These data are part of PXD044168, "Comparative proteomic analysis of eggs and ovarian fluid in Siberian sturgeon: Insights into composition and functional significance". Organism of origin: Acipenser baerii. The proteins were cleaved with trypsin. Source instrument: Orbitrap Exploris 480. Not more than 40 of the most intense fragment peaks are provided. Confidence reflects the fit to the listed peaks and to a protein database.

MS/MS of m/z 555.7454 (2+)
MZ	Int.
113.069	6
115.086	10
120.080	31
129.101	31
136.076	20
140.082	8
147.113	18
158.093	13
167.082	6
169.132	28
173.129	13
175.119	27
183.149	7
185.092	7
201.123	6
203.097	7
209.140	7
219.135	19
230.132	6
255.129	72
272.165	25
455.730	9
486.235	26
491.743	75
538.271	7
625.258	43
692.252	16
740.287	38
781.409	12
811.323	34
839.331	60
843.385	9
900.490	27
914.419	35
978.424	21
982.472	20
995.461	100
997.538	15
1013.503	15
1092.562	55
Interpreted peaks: 175.119 y1 +R; 625.258 y5; 740.287 y6 +D; 995.461 y8 +RV; 486.235 b4; 692.252 b6 +C[Methylthio]G; 839.331 b7 +F; 158.093 y1-17; 978.424 y8-17; 811.323 a7; 120.080 imm. F
Proposed sequence: DRVDC[Methylthio]GFPR
Probability correct: 98%
Monoisotopic mass: 1109.4746 Da
Explained intensity: 41%
Observed mass: 1109.476 Da